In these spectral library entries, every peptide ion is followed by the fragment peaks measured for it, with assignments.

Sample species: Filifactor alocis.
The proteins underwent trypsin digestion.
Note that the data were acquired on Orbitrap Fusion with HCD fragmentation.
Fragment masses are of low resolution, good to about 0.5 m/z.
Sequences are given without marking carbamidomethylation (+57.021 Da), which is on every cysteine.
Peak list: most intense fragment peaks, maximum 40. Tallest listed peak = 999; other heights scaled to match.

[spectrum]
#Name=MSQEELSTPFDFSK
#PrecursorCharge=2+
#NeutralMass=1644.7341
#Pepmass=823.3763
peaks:
• (147.0, 180) [y1]
• (216.1, 171) [y2-H2O]
• (226.1, 147)
• (230.0, 143)
• (234.1, 187) [y2]
• (243.1, 176)
• (244.0, 316)
• (258.0, 271)
• (329.2, 234) [b3-H2O]
• (345.0, 191)
• (357.2, 300)
• (381.3, 239) [y3]
• (392.3, 162)
• (408.1, 168)
• (426.1, 327)
• (444.1, 146)
• (496.2, 181) [y4]
• (587.2, 155) [b5-H2O]
• (733.3, 230)
• (740.3, 999) [y6]
• (741.3, 389) [y6 iso1]
• (832.4, 152)
• (841.4, 299) [y7]
• (842.4, 269)
• (876.9, 204)
• (928.3, 599) [y8]
• (929.4, 404) [y8 iso1]
• (961.3, 373)
• (962.4, 180)
• (1041.5, 335) [y9]
• (1042.4, 270) [y9 iso1]
• (1046.5, 196)
• (1090.4, 504)
• (1091.4, 446)
• (1170.5, 393) [y10]
• (1171.4, 165) [y10 iso1]
• (1203.5, 180)
• (1290.4, 432)
• (1299.4, 217)
• (1300.5, 203)
Certainty: 99%

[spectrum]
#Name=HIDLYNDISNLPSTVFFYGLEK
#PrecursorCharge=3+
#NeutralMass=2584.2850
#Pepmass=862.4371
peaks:
• (202.0, 172)
• (251.1, 192) [b2]
• (268.1, 134)
• (436.2, 168) [b7++]
• (446.4, 117)
• (470.1, 112)
• (479.2, 126) [b4]
• (527.4, 120)
• (536.3, 172) [b9++]
• (543.4, 124)
• (575.9, 113)
• (609.2, 124) [y5]
• (640.9, 116) [b11-H2O++]
• (642.4, 148) [b5]
• (644.4, 247) [y11++]
• (649.9, 249) [b11++]
• (756.3, 197) [y6 or b6]
• (787.5, 119)
• (871.3, 710) [b7]
• (872.3, 280) [b7 iso1]
• (903.3, 334) [y7]
• (904.4, 194) [y7 iso1]
• (966.5, 264)
• (984.3, 194) [b8]
• (1002.5, 142) [y8]
• (1053.3, 142)
• (1071.4, 108) [b9]
• (1072.6, 131)
• (1103.5, 129) [y9]
• (1105.4, 107)
• (1113.4, 106)
• (1167.4, 106) [b10-H2O]
• (1185.4, 336) [b10]
• (1186.4, 235) [b10 iso1]
• (1191.4, 179)
• (1287.5, 999) [y11]
• (1288.5, 728) [y11 iso1]
• (1289.4, 256)
• (1298.5, 303) [b11]
• (1299.4, 181) [b11 iso1]
Certainty: 99%

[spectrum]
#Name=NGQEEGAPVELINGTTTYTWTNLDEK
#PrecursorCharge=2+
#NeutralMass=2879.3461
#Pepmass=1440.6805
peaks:
• (243.1, 281)
• (258.1, 340)
• (276.1, 340) [y2]
• (283.2, 262) [b3-NH3]
• (325.3, 244)
• (326.2, 340)
• (391.2, 316) [y3]
• (429.1, 253) [b4]
• (439.3, 630)
• (444.1, 285)
• (454.8, 450)
• (523.2, 262)
• (540.2, 275) [b5-H2O]
• (541.2, 259)
• (597.3, 269) [b6-H2O]
• (618.3, 410) [y5]
• (619.3, 306)
• (623.3, 235)
• (651.4, 376)
• (652.2, 262)
• (668.3, 483)
• (669.3, 999)
• (686.1, 966) [b7]
• (719.2, 750) [y6]
• (720.3, 535)
• (882.5, 388) [b9]
• (905.5, 646) [y7]
• (1006.4, 661) [y8]
• (1098.6, 236)
• (1125.4, 265)
• (1169.5, 389) [y9]
• (1170.6, 379)
• (1187.3, 261)
• (1371.5, 522) [y11]
• (1372.5, 351) [y11 iso1]
• (1529.5, 670) [y13]
• (1531.6, 276)
• (1643.6, 730) [y14]
• (1644.6, 326) [y14 iso1]
• (1869.8, 290) [y16]
Certainty: 99%

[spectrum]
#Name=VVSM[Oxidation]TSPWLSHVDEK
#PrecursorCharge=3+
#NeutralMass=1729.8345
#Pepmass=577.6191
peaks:
• (147.2, 210) [y1]
• (171.1, 999) [a2]
• (199.1, 297) [b2]
• (200.1, 152)
• (235.1, 216)
• (248.9, 116)
• (258.0, 204) [y2-H2O or a3]
• (276.1, 258) [y2]
• (289.2, 112)
• (336.0, 97)
• (358.8, 98)
• (405.1, 185) [a4 or y7-H2O++]
• (465.0, 100)
• (523.2, 124)
• (537.2, 107)
• (546.6, 142)
• (547.4, 131)
• (555.7, 377) [y9++]
• (556.5, 159)
• (599.4, 275) [y10++]
• (649.7, 97) [y11++]
• (670.9, 95) [b12++]
• (714.4, 227) [y6]
• (716.8, 120)
• (723.9, 179)
• (735.2, 186)
• (758.2, 159)
• (766.6, 242)
• (767.5, 99)
• (827.3, 154) [y7]
• (828.2, 104) [y7 iso1]
• (1110.4, 513) [y9]
• (1111.5, 390) [y9 iso1]
• (1112.4, 204)
• (1197.6, 115) [y10]
• (1198.5, 152)
• (1257.4, 111)
• (1258.5, 100)
• (1298.5, 144) [y11]
• (1299.4, 145) [y11 iso1]
Certainty: 99%